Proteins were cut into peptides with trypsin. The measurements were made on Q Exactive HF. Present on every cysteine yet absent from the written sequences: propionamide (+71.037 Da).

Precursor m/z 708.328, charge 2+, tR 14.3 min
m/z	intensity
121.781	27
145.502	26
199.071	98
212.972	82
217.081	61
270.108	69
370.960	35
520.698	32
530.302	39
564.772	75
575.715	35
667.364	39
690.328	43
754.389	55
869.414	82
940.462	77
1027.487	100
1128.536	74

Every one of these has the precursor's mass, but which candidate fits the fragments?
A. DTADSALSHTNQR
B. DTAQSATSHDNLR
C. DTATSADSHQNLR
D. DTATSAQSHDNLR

C. Matched fragment ions of the b and y series: 3 for A, 3 for B, 9 for C and 6 for D.

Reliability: firm, 99%
Ions assigned: 530.302 is y4, 667.364 is y5, 754.389 is y6, 869.414 is y7, 940.462 is y8, 1027.487 is y9, 1128.536 is y10, 564.772 is y10^2, 217.081 is b2, 199.071 is b2-H2O, 270.108 is b3-H2O